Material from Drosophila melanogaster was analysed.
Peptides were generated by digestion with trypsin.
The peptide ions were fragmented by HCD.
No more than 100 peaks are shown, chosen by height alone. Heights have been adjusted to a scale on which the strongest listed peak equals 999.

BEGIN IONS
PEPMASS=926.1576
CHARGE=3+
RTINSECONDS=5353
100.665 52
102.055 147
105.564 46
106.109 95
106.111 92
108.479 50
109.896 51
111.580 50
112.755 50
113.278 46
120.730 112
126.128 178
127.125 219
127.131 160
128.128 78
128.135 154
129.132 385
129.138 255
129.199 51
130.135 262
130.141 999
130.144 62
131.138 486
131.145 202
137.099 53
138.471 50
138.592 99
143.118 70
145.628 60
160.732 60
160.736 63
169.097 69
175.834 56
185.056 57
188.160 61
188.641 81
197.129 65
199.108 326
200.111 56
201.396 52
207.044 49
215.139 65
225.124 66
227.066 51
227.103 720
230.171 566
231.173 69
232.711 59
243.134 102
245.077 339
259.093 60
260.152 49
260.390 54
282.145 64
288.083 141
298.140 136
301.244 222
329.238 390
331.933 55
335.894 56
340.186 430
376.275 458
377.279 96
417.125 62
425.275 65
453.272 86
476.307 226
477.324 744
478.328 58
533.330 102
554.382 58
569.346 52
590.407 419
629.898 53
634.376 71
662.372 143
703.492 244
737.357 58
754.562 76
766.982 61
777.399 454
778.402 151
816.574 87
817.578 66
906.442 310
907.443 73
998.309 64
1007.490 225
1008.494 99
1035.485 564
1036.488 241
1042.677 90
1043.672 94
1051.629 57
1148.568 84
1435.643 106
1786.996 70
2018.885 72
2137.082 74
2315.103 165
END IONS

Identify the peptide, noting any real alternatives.
[+229.1629]-VFGEDEEIGDDEVAPELLITK[+229.1629] (0.99)

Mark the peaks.
102.055 is immonium E, 126.128 is tag reporter, 127.125 is tag reporter, 127.131 is tag reporter, 128.128 is tag reporter, 128.135 is tag reporter, 129.132 is tag reporter, 129.138 is tag reporter, 130.135 is tag reporter, 130.141 is tag reporter, 130.144 is tag reporter, 131.138 is tag reporter, 131.145 is tag reporter, 169.097 is AP internal, 188.641 is y(1)(2+), 197.129 is IT-H2O internal, 199.108 is PE-CO internal, 200.111 is PE-CO internal+i, 215.139 is IT internal, 225.124 is EI-H2O internal, 227.066 is ED-H2O internal, 227.103 is PE internal, 230.171 is intact tag, 231.173 is intact tag+i, 243.134 is EI internal, 245.077 is ED internal, 259.093 is EE internal, 288.083 is GDD internal, 298.140 is APE internal, 301.244 is a(1), 329.238 is b(1), 340.186 is PEL internal, 376.275 is y(1), 377.279 is y(1)+i, 417.125 is GDDE internal, 453.272 is PELL internal, 476.307 is b(2), 477.324 is y(2), 478.328 is y(2)+i, 533.330 is b(3), 590.407 is y(3), 634.376 is a(4), 662.372 is b(4), 703.492 is y(4), 777.399 is b(5), 778.402 is b(5)+i, 816.574 is y(5), 817.578 is y(5)+i, 906.442 is b(6), 907.443 is b(6)+i, 1007.490 is a(7), 1008.494 is a(7)+i, 1035.485 is b(7), 1036.488 is b(7)+i, 1042.677 is y(7), 1043.672 is y(7)+i, 1148.568 is b(8), 1435.643 is b(11)

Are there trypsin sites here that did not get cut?
No missed cleavages.